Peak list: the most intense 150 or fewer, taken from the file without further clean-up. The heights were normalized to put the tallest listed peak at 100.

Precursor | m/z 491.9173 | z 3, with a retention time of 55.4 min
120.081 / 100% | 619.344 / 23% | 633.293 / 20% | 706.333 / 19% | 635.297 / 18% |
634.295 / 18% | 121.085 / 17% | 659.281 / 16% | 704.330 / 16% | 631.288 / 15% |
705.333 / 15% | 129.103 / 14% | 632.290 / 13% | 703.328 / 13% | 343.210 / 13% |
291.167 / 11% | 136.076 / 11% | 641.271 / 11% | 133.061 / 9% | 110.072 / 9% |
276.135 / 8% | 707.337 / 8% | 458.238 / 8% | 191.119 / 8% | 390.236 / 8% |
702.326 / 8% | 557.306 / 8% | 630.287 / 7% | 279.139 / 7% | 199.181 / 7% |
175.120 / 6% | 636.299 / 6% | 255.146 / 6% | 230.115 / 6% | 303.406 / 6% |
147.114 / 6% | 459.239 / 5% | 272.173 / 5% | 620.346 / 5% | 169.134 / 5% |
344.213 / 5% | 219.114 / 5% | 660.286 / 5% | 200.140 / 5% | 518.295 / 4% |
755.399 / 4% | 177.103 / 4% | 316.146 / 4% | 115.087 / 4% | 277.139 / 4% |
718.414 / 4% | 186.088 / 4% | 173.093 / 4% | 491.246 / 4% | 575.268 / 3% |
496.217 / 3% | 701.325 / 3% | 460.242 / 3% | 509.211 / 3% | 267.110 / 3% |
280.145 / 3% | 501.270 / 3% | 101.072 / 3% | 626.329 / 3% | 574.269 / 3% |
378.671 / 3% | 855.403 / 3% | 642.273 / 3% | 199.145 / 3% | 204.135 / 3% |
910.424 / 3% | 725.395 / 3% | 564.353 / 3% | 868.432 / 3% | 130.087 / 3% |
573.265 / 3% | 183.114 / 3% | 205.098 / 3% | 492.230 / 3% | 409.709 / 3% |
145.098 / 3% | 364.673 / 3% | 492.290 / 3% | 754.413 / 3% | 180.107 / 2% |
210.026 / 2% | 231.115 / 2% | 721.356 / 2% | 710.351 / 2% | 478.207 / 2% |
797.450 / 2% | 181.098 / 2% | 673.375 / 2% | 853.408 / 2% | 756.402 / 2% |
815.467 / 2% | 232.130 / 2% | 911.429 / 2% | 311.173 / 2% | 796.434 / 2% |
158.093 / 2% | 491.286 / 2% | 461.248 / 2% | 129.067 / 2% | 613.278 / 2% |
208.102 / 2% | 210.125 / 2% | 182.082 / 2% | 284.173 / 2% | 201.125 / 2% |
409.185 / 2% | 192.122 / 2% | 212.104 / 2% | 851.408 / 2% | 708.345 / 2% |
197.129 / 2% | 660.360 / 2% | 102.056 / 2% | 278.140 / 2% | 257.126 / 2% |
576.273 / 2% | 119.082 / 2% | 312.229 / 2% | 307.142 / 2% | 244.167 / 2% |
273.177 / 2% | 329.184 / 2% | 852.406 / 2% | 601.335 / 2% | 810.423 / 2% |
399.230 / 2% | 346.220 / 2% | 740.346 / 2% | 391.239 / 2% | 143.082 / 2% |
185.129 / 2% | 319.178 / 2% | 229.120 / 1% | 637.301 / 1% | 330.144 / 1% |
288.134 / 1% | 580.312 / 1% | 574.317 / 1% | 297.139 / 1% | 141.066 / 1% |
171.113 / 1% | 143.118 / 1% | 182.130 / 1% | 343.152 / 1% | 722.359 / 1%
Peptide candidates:
1. AAEHSYPVTQVSGK [0.99]
Calculated mass: 1472.7260 Da
Precursor mass error: +2.8 ppm
Matched intensity: 25%
Precursor neutral mass: 1472.730 Da
Residues the ladder does not order: E3-H4
Assigned peaks: Imm-Q 101.072 | Imm-E 102.056 | Imm-H 110.072 | a2 115.087 | y1-H2O 129.103 | y1-NH3 130.087 | Imm-Y 136.076 | b2 143.082 | y1 147.114 | y2 204.135 | b4++ 205.098 | y3 291.167 | int. VTQ-H2O 311.173 | int. VTQ 329.184 | b6++ 330.144 | b7++ 378.671 | y4 390.236 | y4 M+1 391.239 | y8-H2O++ 399.230 | b4 409.185 | b5-H2O 478.207 | b5 496.217 | y5-NH3 501.270 | y5 518.295 | y6-H2O 601.335 | y6 619.344 | y6 M+1 620.346 | a6 631.288 | b6-H2O 641.271 | b6-H2O M+1 642.273 | b6 659.281 | b6 M+1 660.286 | y7 718.414 | y8-H2O 797.450 | y8 815.467 | b8 855.403

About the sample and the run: Species: Drosophila melanogaster. The enzyme used for digestion was trypsin. The fragmentation method was HCD.